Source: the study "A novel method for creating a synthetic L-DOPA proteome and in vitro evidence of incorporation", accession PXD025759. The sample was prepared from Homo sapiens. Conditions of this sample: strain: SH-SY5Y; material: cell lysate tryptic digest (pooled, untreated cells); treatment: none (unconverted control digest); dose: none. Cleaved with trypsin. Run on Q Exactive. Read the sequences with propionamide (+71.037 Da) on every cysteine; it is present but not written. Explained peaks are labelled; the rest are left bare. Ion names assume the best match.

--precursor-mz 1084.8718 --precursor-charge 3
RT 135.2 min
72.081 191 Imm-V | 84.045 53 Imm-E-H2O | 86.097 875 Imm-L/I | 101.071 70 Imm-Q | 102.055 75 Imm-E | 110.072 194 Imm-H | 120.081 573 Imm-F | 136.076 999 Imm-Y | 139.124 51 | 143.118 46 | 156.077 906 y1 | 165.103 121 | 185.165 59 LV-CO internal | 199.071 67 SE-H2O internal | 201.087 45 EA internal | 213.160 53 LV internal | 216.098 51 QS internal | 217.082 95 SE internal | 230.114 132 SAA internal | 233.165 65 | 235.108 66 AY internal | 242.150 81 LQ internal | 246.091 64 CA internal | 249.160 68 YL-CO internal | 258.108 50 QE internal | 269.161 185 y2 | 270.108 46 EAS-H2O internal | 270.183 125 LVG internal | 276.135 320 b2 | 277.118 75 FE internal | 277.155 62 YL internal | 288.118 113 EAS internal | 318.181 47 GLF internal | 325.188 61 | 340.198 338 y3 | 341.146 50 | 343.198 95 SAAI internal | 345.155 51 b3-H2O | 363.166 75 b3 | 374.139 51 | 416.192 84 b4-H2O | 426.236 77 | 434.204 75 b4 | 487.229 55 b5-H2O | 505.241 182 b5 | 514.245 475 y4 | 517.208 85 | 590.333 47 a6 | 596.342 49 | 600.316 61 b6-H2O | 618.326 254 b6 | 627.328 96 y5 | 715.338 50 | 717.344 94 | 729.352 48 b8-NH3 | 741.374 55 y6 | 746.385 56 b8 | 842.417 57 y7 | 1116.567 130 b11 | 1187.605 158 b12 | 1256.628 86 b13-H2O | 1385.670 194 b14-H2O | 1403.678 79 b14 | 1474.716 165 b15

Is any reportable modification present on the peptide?
No, none.

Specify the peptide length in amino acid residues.
30 residues.

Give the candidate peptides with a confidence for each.
  FQSAAIGALQEASEAYLVGLFEDTNLCAIH (0.99)